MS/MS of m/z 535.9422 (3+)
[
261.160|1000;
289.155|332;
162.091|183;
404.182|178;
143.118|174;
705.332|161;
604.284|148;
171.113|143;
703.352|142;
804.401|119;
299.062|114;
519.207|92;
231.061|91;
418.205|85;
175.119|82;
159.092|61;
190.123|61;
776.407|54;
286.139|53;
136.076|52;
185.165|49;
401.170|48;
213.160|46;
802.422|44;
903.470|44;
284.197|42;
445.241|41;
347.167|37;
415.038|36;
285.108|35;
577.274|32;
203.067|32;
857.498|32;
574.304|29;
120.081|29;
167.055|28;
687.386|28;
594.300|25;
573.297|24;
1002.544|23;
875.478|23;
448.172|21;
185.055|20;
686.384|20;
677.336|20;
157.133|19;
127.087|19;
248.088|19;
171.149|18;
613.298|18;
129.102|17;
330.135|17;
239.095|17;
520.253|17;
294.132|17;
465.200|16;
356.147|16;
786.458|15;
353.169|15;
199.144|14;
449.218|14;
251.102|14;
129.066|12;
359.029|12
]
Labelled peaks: y1 +R at 175.119, y3 +GD at 347.167, y4 +A at 418.205, y5 +W at 604.284, y6 +V at 703.352, y7 +V at 802.422, b3 +RYE at 449.218, b4 +A at 520.253, b5 +G at 577.274, b6 +Q at 705.332, b6²⁺ at 353.169, b7 +V at 804.401, b8 +V at 903.470, b9 +V at 1002.544, y5-NH3²⁺ at 294.132, a6 at 677.336, a7 at 776.407, a8 at 875.478, imm. Y at 136.076, imm. W at 159.092
Matches:
  RYEAGQVVVWAGDR: 0.99
PTMs: none; Chemical formula: C71H108N22O21; Monoisotopic mass: 1604.8059 Da; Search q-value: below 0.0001; From protein: Putative transcriptional regulator, Crp/Fnr family (Pden_1850, A1B353); Residues: 6-19; Observed mass: 1604.805 Da

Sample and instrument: Species: Paracoccus denitrificans PD1222. Sample details: strain: PD1222; material: cells; time: mid-exponential phase; extract: SDS lysate, tryptic peptides (SP3). Proteolytic enzyme: trypsin. Which instrument? Q Exactive.